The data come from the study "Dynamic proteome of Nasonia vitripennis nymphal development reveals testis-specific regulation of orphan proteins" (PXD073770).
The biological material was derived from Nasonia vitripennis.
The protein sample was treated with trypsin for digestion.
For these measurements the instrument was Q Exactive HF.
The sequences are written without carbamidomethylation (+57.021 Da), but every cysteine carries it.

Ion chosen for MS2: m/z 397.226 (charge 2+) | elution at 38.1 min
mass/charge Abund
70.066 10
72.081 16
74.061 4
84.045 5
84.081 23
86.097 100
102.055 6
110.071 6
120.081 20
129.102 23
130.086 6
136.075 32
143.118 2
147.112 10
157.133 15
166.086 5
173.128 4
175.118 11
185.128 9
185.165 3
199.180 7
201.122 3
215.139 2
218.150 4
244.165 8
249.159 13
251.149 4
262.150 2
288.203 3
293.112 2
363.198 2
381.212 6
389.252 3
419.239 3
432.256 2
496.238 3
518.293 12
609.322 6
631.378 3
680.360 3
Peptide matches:
1. LALDYAK 99%
Modified residues: none | Formula: C37H60N8O11 | Calculated monoisotopic mass: 792.4382 Da | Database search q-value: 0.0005 | Precursor neutral mass: 792.437 Da | Order not shown by the fragments: none
Fragment matches:
y1	147.11
y2	218.15
y3	381.21
y4	496.24
y5	609.32
y6	680.36
b2	185.13
y1-H2O	129.10
y1-NH3	130.09
y2-NH3	201.12
a2	157.13
Imm-K-NH3	84.08
Imm-L/I	86.10
Imm-Y	136.08